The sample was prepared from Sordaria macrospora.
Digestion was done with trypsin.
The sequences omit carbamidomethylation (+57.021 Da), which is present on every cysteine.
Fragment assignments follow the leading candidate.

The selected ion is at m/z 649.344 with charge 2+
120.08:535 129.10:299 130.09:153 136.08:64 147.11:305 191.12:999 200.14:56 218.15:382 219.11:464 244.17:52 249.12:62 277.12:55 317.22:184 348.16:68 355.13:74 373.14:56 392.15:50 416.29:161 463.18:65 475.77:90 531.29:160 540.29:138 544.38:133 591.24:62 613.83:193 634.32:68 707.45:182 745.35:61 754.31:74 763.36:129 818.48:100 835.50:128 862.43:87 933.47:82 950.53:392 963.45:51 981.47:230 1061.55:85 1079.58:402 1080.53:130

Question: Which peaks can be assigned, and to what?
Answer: 120.08 (immonium F), 129.10 (y1-H2O), 130.09 (y1-NH3), 136.08 (immonium Y), 147.11 (y1), 191.12 (a2), 200.14 (y2-H2O), 218.15 (y2), 219.11 (b2), 249.12 (internal FE-CO), 277.12 (internal FE), 317.22 (y3), 348.16 (b3), 355.13 (internal EDQ-H2O), 373.14 (internal EDQ), 392.15 (internal FED), 416.29 (y4), 463.18 (b4), 475.77 (y8(2+)), 531.29 (y9-H2O(2+)), 540.29 (y9(2+)), 544.38 (y5), 591.24 (b5), 613.83 (y10(2+)), 707.45 (y6), 754.31 (b6), 818.48 (y7-NH3), 835.50 (y7), 950.53 (y8), 963.45 (b8-H2O), 981.47 (b8), 1061.55 (y9-H2O), 1079.58 (y9), 1080.53 (b9)

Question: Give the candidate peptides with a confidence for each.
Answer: AFEDQYKVVAK (99%)